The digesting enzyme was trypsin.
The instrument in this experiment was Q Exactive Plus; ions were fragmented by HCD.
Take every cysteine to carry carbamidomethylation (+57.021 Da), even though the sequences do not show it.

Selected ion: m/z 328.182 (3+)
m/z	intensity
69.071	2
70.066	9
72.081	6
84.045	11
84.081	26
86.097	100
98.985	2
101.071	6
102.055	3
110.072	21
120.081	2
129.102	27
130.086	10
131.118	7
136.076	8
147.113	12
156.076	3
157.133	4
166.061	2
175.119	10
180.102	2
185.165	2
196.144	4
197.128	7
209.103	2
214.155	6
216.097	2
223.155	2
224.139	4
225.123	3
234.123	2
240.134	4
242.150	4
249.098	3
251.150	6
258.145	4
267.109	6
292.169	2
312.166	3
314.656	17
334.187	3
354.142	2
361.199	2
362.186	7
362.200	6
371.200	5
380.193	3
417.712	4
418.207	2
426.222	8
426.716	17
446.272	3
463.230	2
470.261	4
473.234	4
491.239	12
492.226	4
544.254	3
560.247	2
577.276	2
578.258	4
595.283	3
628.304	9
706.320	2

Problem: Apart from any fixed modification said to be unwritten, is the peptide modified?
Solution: No modifications to list.

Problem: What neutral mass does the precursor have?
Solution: 981.524 Da, the result of (m/z minus 1.00728) times 3.

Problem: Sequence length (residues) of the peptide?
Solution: The peptide is 8 residues long.

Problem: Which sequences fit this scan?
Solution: LQLHESQK (confidence 99%)

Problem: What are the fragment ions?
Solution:
y1 +K 147.113
y3 +SQ 362.200
y5 +HE 628.304
y5++ 314.656
y6++ +L 371.200
b2 +LQ 242.150
y1-H2O 129.102
y1-NH3 130.086
y2-NH3 258.145
y4-H2O 473.234
y7-H2O++ 426.222
y7-NH3++ 426.716
b2-H2O 224.139
b2-NH3 225.123
a2 214.155
int SQ 216.097
int LH-CO 223.155
int HE-H2O 249.098
int LH 251.150
int HE 267.109
int HES 354.142
int LHE 380.193
immonium E-H2O 84.045
immonium K-NH3 84.081
immonium L/I 86.097
immonium Q 101.071
immonium E 102.055
immonium H 110.072

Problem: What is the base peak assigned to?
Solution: m/z 86.097 is assigned as immonium L/I, that is, the immonium ion of leucine or isoleucine.

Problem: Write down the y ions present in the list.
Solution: y1, y3, y5 and y6.

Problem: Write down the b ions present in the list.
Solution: b2.

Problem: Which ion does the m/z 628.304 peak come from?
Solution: The annotation at m/z 628.304 is y5, which stands for the last 5 residues (HESQK), charge 1+.